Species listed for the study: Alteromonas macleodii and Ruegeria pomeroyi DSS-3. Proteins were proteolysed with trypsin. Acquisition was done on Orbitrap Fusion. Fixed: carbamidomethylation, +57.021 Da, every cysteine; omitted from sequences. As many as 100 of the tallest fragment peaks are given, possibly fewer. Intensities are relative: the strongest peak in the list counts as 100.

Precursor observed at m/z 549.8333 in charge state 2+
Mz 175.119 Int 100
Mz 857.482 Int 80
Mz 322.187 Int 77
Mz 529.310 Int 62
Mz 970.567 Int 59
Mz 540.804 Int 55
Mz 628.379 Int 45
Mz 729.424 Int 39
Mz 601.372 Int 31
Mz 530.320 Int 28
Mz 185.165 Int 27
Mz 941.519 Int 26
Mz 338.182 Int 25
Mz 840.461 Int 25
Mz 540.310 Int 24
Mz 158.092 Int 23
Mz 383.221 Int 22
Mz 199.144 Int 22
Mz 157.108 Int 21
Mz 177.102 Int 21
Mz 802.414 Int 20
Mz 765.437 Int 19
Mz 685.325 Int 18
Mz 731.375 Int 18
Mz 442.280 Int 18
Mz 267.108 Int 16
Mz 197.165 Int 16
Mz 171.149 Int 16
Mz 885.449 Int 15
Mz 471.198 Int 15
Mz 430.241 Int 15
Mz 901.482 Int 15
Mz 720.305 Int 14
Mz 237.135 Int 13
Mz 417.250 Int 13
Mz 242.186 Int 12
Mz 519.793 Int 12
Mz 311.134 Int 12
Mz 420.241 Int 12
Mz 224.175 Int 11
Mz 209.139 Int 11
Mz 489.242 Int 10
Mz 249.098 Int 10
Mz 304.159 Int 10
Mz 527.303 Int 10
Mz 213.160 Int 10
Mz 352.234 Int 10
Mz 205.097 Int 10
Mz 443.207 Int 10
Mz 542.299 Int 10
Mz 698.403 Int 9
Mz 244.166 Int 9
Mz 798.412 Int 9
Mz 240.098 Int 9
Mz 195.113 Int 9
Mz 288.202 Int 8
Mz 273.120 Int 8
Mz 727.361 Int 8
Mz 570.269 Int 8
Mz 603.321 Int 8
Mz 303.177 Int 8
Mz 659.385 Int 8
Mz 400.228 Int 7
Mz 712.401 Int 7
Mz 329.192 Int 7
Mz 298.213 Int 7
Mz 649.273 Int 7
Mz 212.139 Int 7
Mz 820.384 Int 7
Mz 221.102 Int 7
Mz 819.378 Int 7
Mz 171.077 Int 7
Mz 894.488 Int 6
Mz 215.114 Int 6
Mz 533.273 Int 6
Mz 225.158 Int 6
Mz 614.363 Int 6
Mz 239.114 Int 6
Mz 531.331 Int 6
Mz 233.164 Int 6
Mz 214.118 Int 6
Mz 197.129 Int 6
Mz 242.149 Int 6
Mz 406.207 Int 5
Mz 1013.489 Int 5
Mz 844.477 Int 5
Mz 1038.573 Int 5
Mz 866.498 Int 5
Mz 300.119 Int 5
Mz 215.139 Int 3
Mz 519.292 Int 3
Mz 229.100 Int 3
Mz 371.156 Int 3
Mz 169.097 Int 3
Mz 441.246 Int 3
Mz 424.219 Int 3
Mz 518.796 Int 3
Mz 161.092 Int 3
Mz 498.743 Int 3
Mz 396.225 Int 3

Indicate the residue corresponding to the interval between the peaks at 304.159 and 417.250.
The observed gap, 113.091, agrees with the residue mass of leucine or isoleucine (L/I), 113.084.

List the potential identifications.
KLQQALIER (99%)

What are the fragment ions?
m/z 157.108: y1-H2O
m/z 158.092: y1-NH3
m/z 175.119: y1
m/z 224.175: b2-H2O
m/z 225.158: b2-NH3
m/z 242.186: b2
m/z 298.213: int(ALI)
m/z 304.159: y2
m/z 352.234: b3-H2O
m/z 417.250: y3
m/z 420.241: y7-H2O++
m/z 441.246: int(LQQA)
m/z 601.372: y5
m/z 712.401: y6-NH3
m/z 729.424: y6
m/z 840.461: y7-NH3
m/z 857.482: y7
m/z 970.567: y8
Likely co-fragmented peptide: EKPSEGVVVACGEGAR, charge 3, m/z 548.94; its peaks: y3 303.177, y5 489.242, y6 649.273, y7 720.305, b7 727.361, y8 819.378